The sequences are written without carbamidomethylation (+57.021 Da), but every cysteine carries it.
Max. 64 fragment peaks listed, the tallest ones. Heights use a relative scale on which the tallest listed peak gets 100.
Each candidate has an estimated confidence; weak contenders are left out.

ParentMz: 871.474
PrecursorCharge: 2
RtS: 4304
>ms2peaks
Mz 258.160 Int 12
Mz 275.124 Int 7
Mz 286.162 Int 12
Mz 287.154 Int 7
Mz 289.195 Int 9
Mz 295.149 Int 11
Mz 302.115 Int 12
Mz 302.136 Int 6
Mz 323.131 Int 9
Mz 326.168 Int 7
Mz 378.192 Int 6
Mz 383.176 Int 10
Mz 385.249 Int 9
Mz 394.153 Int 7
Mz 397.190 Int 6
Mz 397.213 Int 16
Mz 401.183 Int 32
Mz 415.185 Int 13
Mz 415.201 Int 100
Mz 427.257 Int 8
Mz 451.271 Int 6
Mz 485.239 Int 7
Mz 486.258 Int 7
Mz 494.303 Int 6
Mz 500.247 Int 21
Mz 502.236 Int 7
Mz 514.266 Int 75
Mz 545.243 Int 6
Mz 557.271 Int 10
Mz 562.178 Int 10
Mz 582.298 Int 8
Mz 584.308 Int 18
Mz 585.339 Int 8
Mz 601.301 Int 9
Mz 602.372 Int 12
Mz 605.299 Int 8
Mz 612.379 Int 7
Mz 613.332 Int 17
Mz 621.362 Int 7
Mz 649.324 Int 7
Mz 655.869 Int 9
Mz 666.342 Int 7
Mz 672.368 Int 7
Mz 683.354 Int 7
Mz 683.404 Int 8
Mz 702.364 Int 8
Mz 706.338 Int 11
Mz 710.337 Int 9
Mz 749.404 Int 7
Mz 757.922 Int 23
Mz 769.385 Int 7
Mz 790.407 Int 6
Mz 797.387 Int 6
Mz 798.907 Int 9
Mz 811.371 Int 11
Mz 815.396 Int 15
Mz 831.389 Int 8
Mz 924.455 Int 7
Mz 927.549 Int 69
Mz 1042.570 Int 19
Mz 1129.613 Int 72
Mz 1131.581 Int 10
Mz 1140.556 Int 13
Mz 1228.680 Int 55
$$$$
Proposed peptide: LDWVVSDPEVSLLAAK (0.90)
Formula: C80H128N18O25
Calculated monoisotopic mass: 1740.9298 Da
Intensity explained: 57%
Source protein: Uncharacterized protein (CHLRE_02g142126v5, A8JDK1)
Species: Chlamydomonas reinhardtii
Precursor neutral mass: 1740.933 Da
Residues the ladder does not order: L1-W3, P8-V10, S11-K16
Annotation:
internal DW	302.115
internal VSD	302.136
y4-17	385.249
b3-18	397.190
internal DWV	401.183
b3	415.201
internal DWVV	500.247
b4	514.266
a5	585.339
b5	613.332
y13-17^2+	655.869
b7-18	797.387
b7	815.396
y9	927.549
y10	1042.570
y11	1129.613
b10	1140.556
y12	1228.680

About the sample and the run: The biological source of the sample is Chlamydomonas reinhardtii. Sample details: material: purified mitochondria; extract: immunoprecipitation eluate. enzyme=trypsin. Run on Q Exactive.